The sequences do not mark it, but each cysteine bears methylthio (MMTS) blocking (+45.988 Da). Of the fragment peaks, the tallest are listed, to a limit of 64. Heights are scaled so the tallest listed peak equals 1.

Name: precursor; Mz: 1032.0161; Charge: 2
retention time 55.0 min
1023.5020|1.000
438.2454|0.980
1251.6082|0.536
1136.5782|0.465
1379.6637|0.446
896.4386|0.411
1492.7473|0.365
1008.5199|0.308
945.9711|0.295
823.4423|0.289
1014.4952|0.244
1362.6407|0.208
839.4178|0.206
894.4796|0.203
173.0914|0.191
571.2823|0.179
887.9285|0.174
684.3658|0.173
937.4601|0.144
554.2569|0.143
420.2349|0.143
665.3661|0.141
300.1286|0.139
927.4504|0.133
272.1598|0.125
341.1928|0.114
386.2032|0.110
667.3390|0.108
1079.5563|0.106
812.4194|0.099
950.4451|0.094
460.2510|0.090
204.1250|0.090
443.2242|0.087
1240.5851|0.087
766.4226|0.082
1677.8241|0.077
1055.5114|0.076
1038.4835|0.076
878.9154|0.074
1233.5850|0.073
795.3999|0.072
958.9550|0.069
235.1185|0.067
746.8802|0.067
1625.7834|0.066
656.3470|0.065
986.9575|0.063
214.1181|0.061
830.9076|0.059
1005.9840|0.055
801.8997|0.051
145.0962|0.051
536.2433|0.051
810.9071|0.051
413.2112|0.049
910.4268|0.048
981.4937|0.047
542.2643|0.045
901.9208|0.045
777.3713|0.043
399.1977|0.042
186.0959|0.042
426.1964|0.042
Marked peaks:
| m/z | ion |
|---|---|
| 145.0962 | a2 |
| 173.0914 | b2 |
| 214.1181 | internal VN |
| 235.1185 | internal PH |
| 272.1598 | b3 |
| 300.1286 | internal NGQ |
| 341.1928 | y3 |
| 386.2032 | b4 |
| 399.1977 | internal VNGQ |
| 413.2112 | internal NGQL |
| 420.2349 | y4-H2O |
| 426.1964 | b5-NH3 |
| 438.2454 | y4 |
| 443.2242 | b5 |
| 554.2569 | b6-NH3 |
| 571.2823 | b6 |
| 665.3661 | y6 |
| 667.3390 | b7-NH3 |
| 684.3658 | b7 |
| 746.8802 | y15++ |
| 766.4226 | y7 |
| 795.3999 | b8-NH3 |
| 801.8997 | y16-H2O++ |
| 810.9071 | y16++ |
| 812.4194 | b8 |
| 823.4423 | y8 |
| 830.9076 | y17-NH3++ |
| 839.4178 | y17++ |
| 887.9285 | y18-NH3++ |
| 894.4796 | y9 |
| 896.4386 | y18++ |
| 910.4268 | b9-NH3 |
| 927.4504 | b9 |
| 937.4601 | y19-NH3++ |
| 945.9711 | y19++ |
| 950.4451 | b20-NH3++ |
| 958.9550 | b20++ |
| 981.4937 | y20++ |
| 1008.5199 | y10 |
| 1023.5020 | prec-NH3++ |
| 1038.4835 | b11-NH3 |
| 1055.5114 | b11 |
| 1079.5563 | y11 |
| 1136.5782 | y12 |
| 1233.5850 | y13-H2O |
| 1240.5851 | b13 |
| 1251.6082 | y13 |
| 1362.6407 | y14-NH3 |
| 1379.6637 | y14 |
| 1492.7473 | y15 |
| 1625.7834 | b17 |
| 1677.8241 | y17 |
Suggested sequence: TAVNGQLQN(deam)GANAGTNLPHGK - 0.99
Modifications: deamidation on N9
Precursor mass error: -0.7 ppm
Explained intensity: 91%
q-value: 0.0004
Measured neutral mass: 2062.018 Da
Order not shown by the fragments: N16-L17, H19-G20

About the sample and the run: Material from Heligmosomoides polygyrus bakeri was analysed. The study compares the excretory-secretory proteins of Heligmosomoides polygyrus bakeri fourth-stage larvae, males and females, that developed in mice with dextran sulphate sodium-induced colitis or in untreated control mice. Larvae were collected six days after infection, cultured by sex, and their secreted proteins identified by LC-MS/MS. Sample details: material: excretory-secretory products; time: L4 stage (6 days post infection). The protease used was trypsin. Data acquired on LTQ Orbitrap Elite.